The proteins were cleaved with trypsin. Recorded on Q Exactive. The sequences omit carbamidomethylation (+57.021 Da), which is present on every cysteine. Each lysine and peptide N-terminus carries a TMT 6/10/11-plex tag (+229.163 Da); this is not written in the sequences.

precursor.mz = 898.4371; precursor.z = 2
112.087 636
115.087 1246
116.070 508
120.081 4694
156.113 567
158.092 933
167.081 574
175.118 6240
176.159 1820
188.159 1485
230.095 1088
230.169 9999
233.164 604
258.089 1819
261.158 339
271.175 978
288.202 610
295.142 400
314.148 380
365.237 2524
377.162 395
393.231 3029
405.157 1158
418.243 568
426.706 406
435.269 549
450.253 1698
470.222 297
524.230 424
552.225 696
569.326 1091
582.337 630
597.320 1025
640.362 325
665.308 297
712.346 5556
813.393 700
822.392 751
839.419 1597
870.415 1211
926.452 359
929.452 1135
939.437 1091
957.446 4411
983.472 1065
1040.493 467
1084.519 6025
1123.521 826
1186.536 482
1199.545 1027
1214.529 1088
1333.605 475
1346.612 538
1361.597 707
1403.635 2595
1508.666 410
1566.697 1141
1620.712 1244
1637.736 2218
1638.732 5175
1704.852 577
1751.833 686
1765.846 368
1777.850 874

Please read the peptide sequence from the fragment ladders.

Given a precursor m/z of 898.4371 and a charge of 2+, the neutral mass equals 1794.860 Da.

Reading from the C-terminal end, the y series starts at water plus a proton (19.018):
y1 175.118: +156.100 = R
y2 288.202: +113.084 = L/I
y3 435.269: +147.067 = F
y4 582.337: +147.068 = F
y6 839.419: +257.082 = a gap that may be C(+57.02) + P, or E + Q (this step gives no order)
y7 926.452: +87.033 = S
y8 983.472: +57.020 = G
y9 1084.519: +101.047 = T
y10 1199.545: +115.026 = D
y11 1346.612: +147.067 = F
y12 1403.635: +57.023 = G
Last y -> MH+ (whole peptide): 392.23 = Y with the terminal +229.16

With a proton (1.007) as the starting point, the b ladder from the N-terminus reads:
b1 393.231: +392.224 = Y with the terminal +229.16
b2 450.253: +57.022 = G
b3 597.320: +147.067 = F
b4 712.346: +115.026 = D
b5 813.393: +101.047 = T
b6 870.415: +57.022 = G
b7 957.446: +87.031 = S
b9 1214.529: +257.083 = a gap that may be C(+57.02) + P, or E + Q (this step gives no order)
b10 1361.597: +147.068 = F
b11 1508.666: +147.069 = F
Delta (MH+ - H2O - last b): 269.19 = a gap that may be L/I + R (this step gives no order)

What the steps support is YGFDTGS{257.083}FFLR; they leave the rest open. Any L could be I.

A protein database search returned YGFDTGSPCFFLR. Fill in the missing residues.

- PC(+57.02): calculated 257.083, observed 257.083
Its calculated mass is 1794.860 Da, and the precursor gives 1794.860.

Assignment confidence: very high, 99%
Labelled peaks: Imm-R-NH3 112.087 | Imm-F 120.081 | y1-NH3 158.092 | y1 175.118 | internal-PC-CO 230.095 | whole tag 230.169 | internal-FL-CO 233.164 | internal-PC 258.089 | internal-FL 261.158 | y2-NH3 271.175 | y2 288.202 | internal-FF 295.142 | a1 365.237 | b1 393.231 | internal-PCF 405.157 | y3-NH3 418.243 | y3 435.269 | b2 450.253 | internal-PCFF 552.225 | a3 569.326 | y4 582.337 | b3 597.320 | internal-PCFFL 665.308 | b4 712.346 | b5 813.393 | y6-NH3 822.392 | y6 839.419 | b6 870.415 | y7 926.452 | a7 929.452 | b7-H2O 939.437 | b7 957.446 | y8 983.472 | y9 1084.519 | a9 1186.536 | y10 1199.545 | b9 1214.529 | a10 1333.605 | y11 1346.612 | b10 1361.597 | y12 1403.635 | b11 1508.666